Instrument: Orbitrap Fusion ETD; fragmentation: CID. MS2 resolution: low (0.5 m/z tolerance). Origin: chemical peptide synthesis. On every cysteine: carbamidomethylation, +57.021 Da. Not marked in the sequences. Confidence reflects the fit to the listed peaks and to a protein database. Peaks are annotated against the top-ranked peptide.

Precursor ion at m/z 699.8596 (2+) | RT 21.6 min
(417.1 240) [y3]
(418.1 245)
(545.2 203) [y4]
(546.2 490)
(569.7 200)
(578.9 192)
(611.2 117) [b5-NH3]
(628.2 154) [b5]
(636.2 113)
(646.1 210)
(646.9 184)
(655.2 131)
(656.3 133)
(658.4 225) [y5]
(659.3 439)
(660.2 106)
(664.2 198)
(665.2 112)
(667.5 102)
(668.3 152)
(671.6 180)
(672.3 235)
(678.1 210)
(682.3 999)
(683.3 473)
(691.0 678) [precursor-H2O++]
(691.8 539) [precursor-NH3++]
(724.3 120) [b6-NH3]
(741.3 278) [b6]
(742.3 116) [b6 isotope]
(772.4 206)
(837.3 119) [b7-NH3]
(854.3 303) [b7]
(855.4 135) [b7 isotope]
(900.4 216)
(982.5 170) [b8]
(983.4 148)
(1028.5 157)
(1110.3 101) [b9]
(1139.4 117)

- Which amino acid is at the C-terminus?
  It is arginine (R).

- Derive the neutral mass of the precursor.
  By the relation M = (m/z − 1.00728) × 2, M is 1397.705 Da.

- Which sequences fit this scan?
  1. DQQQQILQQNR 98%